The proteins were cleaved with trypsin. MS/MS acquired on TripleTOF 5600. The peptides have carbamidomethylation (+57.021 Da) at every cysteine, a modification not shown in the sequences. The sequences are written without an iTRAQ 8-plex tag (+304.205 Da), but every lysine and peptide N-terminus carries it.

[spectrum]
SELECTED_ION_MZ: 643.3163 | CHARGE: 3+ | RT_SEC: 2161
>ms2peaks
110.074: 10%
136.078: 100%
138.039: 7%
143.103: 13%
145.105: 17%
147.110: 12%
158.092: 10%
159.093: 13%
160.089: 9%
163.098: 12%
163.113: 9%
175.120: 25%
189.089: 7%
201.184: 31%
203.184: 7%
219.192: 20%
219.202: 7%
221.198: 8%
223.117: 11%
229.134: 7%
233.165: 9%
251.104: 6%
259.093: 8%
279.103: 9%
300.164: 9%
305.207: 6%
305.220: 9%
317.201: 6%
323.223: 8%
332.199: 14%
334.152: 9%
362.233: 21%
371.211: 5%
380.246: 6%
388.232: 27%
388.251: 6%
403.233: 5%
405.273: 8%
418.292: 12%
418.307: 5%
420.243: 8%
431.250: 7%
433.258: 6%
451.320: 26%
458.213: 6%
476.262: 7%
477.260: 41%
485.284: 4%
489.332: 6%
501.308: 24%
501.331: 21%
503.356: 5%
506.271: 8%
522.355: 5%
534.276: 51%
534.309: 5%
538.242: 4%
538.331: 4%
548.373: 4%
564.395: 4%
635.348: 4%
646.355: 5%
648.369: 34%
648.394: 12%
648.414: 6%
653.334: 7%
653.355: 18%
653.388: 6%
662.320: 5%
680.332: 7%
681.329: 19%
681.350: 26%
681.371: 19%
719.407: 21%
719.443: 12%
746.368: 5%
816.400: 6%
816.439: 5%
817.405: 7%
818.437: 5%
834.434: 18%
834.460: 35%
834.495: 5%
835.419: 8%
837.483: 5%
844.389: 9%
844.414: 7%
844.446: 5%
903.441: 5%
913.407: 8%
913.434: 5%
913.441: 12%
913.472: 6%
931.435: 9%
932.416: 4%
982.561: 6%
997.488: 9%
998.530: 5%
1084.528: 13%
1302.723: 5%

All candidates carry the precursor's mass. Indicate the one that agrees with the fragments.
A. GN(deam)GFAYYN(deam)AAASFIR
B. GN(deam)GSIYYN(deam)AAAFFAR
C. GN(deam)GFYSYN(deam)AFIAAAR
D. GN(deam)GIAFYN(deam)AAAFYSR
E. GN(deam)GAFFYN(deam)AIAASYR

The peptide is GN(deam)GFYSYN(deam)AFIAAAR (C). b and y ions matched in the spectrum: 5 for A, 4 for B, 13 for C, 4 for D and 5 for E.

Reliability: highly likely
Interpreted peaks: immonium Y = 136.08; b3 = 534.28; b2 = 477.26; y4 = 388.23; b4 = 681.35; y1 = 175.12; y5 = 501.31; y7 = 719.41; b1 = 362.23; y8 = 834.43; a4 = 653.36; y10 = 1084.53; y6 = 648.39; y1-17 = 158.09; b6 = 931.44; y3-17 = 300.16; b5 = 844.41; y8-17 = 817.41; y4-17 = 371.21; b6-18 = 913.43; int. AFIA = 403.23